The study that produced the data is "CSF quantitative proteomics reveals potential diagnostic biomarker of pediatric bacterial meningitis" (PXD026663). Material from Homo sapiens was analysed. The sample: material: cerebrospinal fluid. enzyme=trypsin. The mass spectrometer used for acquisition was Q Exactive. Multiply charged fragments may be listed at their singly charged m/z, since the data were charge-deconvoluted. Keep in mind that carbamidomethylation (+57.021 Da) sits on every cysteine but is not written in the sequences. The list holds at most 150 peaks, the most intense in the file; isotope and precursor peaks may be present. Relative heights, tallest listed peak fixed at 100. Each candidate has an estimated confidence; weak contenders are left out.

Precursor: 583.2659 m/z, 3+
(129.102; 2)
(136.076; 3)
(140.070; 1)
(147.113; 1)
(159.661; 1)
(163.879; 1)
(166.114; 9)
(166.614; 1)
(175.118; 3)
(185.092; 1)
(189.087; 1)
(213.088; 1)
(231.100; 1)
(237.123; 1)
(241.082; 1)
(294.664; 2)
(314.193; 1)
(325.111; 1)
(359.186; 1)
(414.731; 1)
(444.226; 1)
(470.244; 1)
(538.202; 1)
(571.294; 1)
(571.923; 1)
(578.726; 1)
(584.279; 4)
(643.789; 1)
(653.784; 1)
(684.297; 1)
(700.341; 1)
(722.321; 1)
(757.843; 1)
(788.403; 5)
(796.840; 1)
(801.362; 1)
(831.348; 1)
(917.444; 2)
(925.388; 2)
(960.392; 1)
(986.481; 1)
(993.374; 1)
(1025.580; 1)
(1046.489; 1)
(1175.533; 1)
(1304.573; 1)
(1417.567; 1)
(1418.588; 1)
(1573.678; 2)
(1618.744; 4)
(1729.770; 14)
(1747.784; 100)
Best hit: ESAREEEEAEQERR (confident)
Formula: C67H110N24O31; Calculated monoisotopic mass: 1746.7769 Da; Precursor error: -0.6 ppm; Bond coverage: 10 of 13; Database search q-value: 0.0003; Species: Homo sapiens; Measured neutral mass: 1746.776 Da; Order not fixed by the main ion series: S2-R4, Q11-E12
What each peak is: 166.114 = y2 2+, 166.614 = y2 2+ isotope, 175.118 = y1, 189.087 = a2, 294.664 = y4 2+, 314.193 = y2-NH3, 359.186 = y5 2+, 444.226 = b4, 571.294 = y4-NH3, 643.789 = y10-H2O 2+, 684.297 = b6-H2O, 700.341 = y5-NH3, 722.321 = y11-NH3 2+, 757.843 = y12-NH3 2+, 788.403 = y6, 801.362 = y13-NH3 2+, 831.348 = b7, 917.444 = y7, 960.392 = b8, 1046.489 = y8, 1175.533 = y9, 1304.573 = y10, 1417.567 = b12, 1573.678 = b13, 1618.744 = y13, 1747.784 = parent